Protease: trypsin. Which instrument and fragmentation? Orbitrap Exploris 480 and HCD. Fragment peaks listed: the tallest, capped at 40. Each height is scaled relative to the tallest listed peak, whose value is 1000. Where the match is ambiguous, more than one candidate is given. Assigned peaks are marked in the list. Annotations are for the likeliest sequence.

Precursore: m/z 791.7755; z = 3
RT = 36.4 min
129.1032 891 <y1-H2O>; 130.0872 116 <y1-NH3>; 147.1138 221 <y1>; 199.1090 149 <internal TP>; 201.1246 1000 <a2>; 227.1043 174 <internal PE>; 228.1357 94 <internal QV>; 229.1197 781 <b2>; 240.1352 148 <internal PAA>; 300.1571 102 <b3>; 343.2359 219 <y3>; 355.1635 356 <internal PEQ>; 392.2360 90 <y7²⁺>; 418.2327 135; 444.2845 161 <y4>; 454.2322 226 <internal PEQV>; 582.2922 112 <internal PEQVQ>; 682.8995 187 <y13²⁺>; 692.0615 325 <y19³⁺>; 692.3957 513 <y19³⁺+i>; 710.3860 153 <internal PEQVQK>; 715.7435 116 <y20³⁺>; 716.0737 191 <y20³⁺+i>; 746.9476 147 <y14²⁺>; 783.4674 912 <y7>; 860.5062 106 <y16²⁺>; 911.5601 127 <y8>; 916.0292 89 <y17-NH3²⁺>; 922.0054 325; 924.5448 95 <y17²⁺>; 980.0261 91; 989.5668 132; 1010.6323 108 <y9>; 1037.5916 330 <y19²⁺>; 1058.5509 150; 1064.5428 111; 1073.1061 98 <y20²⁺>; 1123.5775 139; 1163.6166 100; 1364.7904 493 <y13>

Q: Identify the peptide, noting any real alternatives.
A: {"DIAPEQVQKPAADVKPIETPVK": "99%"}